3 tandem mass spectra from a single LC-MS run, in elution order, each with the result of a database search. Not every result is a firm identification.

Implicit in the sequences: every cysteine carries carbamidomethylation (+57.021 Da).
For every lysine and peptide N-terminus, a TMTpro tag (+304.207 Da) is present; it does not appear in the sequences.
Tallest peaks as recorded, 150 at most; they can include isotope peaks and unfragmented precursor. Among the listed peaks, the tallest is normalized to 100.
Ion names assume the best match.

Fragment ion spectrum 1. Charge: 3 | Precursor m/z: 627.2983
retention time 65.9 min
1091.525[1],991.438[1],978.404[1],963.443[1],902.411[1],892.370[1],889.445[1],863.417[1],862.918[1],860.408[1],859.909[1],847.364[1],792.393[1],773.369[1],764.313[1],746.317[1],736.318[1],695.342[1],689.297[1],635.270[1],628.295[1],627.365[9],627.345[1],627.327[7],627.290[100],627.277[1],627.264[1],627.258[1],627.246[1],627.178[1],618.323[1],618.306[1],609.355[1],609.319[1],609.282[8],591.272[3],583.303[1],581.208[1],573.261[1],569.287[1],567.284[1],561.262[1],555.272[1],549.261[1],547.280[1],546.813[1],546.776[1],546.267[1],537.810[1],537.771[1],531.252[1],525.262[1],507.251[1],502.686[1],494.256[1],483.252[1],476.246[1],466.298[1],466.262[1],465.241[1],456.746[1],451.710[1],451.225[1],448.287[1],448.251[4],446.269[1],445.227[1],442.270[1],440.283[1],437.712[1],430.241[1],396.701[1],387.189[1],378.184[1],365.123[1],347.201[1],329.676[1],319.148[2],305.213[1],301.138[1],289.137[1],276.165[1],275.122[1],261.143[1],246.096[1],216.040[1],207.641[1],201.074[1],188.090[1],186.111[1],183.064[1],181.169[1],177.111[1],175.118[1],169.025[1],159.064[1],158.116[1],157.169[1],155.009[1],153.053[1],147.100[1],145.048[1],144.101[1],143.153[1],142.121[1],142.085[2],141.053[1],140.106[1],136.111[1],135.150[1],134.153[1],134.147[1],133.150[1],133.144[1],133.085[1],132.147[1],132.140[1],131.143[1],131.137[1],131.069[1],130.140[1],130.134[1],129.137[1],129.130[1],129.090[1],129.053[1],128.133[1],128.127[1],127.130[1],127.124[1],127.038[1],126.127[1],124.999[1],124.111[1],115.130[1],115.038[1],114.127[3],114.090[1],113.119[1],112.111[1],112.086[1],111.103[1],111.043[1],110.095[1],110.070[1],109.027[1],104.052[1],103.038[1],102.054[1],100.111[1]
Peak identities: 175.12 = y1 +R, 567.28 = y5, 695.34 = y6 +Q, 792.39 = y7 +P, 396.70 = y7(2+), 889.45 = y8 +P, 445.23 = y8(2+), 635.27 = b2 +SY(ph), 764.31 = b3 +E, 892.37 = b4 +Q, 991.44 = b5 +V, 736.32 = a3, 963.44 = a5, 102.05 = imm. E, 112.09 = imm. R-17, 216.04 = imm. Y(ph), 305.21 = whole tag, 126.13 = reporter, 127.12 = reporter, 127.13 = reporter, 128.13 = reporter, 128.13 = reporter, 129.13 = reporter, 129.14 = reporter, 130.13 = reporter, 130.14 = reporter, 131.14 = reporter, 131.14 = reporter, 132.14 = reporter, 132.15 = reporter, 133.14 = reporter, 133.15 = reporter, 134.15 = reporter, 134.15 = reporter, 135.15 = reporter
Sequence: SY(ph)EQVPPQGFTSR [0.90]
Backbone bonds with an ion: 8 of 12; Protein's organism: Homo sapiens; Neutral mass: 1878.873 Da

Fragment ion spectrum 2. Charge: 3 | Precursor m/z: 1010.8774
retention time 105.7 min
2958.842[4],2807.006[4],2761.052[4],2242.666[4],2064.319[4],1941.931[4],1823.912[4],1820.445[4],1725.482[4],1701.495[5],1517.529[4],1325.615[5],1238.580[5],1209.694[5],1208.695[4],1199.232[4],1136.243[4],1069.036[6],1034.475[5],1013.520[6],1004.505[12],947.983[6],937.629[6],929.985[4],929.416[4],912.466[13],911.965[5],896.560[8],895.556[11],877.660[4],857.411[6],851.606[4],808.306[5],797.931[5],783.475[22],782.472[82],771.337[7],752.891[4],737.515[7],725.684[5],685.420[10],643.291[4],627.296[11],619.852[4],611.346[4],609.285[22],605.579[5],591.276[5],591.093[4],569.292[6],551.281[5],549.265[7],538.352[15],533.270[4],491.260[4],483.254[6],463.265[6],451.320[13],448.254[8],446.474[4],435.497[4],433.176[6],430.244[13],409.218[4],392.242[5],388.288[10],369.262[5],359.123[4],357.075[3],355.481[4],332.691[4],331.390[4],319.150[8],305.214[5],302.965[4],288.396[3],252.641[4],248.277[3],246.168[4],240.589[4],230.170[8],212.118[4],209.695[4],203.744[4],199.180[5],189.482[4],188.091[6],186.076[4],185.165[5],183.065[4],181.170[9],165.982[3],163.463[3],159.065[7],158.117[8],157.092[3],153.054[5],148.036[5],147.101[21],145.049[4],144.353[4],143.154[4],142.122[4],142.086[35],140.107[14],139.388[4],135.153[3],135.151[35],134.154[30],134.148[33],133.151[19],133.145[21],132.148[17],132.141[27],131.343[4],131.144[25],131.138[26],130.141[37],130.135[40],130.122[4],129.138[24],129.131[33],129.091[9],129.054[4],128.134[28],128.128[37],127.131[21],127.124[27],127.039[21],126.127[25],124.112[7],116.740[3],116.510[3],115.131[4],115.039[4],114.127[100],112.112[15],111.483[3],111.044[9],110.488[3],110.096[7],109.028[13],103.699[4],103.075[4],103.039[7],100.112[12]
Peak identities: 451.32 = y1 +K, 538.35 = y2 +S, 685.42 = y3 +F, 782.47 = y4 +P, 895.56 = y5 +L, 1208.70 = y9, 737.52 = b1 +K, 369.26 = b1(2+), 937.63 = b3 +LS, 911.97 = b10(2+), 1004.51 = b13(2+) +AGG, 305.21 = whole tag, 126.13 = reporter, 127.12 = reporter, 127.13 = reporter, 128.13 = reporter, 128.13 = reporter, 129.13 = reporter, 129.14 = reporter, 130.14 = reporter, 130.14 = reporter, 131.14 = reporter, 131.14 = reporter, 132.14 = reporter, 132.15 = reporter, 133.15 = reporter, 133.15 = reporter, 134.15 = reporter, 134.15 = reporter, 135.15 = reporter, 135.15 = reporter, 783.48 = y4 13C, 896.56 = y5 13C, 1209.69 = y9 13C
Sequence: KLSLGQY(ph)DNDAGGQLPFSK [0.99]
Backbone bonds with an ion: 9 of 18; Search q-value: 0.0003; Protein's organism: Homo sapiens; Neutral mass: 3029.610 Da

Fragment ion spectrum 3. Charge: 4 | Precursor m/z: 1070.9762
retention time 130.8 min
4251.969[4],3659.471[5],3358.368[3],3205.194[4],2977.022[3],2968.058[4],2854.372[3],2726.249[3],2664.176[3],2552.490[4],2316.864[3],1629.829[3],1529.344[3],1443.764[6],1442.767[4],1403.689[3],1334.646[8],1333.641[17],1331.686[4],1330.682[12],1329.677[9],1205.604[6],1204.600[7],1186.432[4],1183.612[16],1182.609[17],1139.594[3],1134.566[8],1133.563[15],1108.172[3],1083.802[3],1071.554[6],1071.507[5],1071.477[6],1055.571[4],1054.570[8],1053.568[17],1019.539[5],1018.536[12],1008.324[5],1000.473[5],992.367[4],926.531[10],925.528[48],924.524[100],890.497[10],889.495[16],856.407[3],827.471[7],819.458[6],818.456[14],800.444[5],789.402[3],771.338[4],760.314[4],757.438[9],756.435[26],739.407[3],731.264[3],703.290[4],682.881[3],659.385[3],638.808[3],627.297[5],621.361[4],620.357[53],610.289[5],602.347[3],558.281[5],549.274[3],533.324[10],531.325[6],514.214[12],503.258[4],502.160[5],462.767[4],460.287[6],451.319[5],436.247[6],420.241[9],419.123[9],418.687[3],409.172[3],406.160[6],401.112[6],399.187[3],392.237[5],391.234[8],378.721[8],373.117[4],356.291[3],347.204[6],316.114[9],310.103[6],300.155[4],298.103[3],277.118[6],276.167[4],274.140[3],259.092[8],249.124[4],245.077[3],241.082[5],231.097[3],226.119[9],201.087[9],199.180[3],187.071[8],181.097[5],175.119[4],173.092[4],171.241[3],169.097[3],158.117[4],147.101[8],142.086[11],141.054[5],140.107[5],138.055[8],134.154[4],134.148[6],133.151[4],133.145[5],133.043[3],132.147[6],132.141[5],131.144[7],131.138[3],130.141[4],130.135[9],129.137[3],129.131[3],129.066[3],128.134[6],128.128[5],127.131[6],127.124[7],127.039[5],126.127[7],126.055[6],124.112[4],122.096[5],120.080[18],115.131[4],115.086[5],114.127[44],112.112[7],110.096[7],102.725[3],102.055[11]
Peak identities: 175.12 = y1 +R, 276.17 = y2 +T, 347.20 = y3 +A, 460.29 = y4 +L, 531.33 = y5 +A, 659.39 = y6 +Q, 756.44 = y7 +P, 378.72 = y7(2+), 827.47 = y8 +A, 924.52 = y9 +P, 462.77 = y9(2+), 1053.57 = y10 +E, 1182.61 = y11 +E, 1329.68 = y12 +F, 1442.77 = y13 +L, 420.24 = b1 +D, 533.32 = b2 +L, 620.36 = b3 +S, 818.46 = b5 +PT, 889.50 = b6 +A, 1018.54 = b7 +E, 1133.56 = b8 +D, 1204.60 = b9 +A, 1333.64 = b10 +E, 739.41 = y7-17, 602.35 = b3-18, 800.44 = b5-18, 169.10 = int PA, 173.09 = int TA, 187.07 = int DA, 201.09 = int AE, 226.12 = int PQ, 231.10 = int ET, 241.08 = int EE-18, 245.08 = int ED, 249.12 = int FE-28, 259.09 = int EE, 277.12 = int FE, 298.10 = int AED-18, 300.16 = int GEL, 316.11 = int AED, 399.19 = int PTAE, 401.11 = int EEC-18, 406.16 = int FEE, 419.12 = int EEC, 514.21 = int PTAED, 102.06 = imm. E, 120.08 = imm. F, 133.04 = imm. C(cam), 126.13 = reporter, 127.12 = reporter, 127.13 = reporter, 128.13 = reporter, 128.13 = reporter, 129.13 = reporter, 129.14 = reporter, 130.14 = reporter, 130.14 = reporter, 131.14 = reporter, 131.14 = reporter, 132.14 = reporter, 132.15 = reporter, 133.15 = reporter, 133.15 = reporter, 134.15 = reporter, 134.15 = reporter, 621.36 = b3 13C, 757.44 = y7 13C, 819.46 = b5 13C, 890.50 = b6 13C, 925.53 = y9 13C, 926.53 = y9 13C2, 1019.54 = b7 13C, 1054.57 = y10 13C, 1055.57 = y10 13C2, 1134.57 = b8 13C, 1183.61 = y11 13C, 1205.60 = b9 13C, 1330.68 = y12 13C, 1331.69 = y12 13C2, 1334.65 = b10 13C, 1443.76 = y13 13C
Sequence: DLSPTAEDAELS(ph)DFEECEETGELFEEPAPQALATR [0.50]; or DLSPTAEDAELSDFEECEET(ph)GELFEEPAPQALATR [0.45]
Same sequence; the site is what is uncertain.
Protein's organism: Homo sapiens; Neutral mass: 4279.876 Da

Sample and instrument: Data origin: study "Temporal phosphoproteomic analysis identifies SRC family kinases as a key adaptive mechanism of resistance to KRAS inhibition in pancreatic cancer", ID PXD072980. The origin of the sample is Homo sapiens. Sample conditions: strain: SW1990; material: pancreatic cancer cells. enzyme=trypsin. Instrument = Orbitrap Exploris 480; fragmentation = HCD.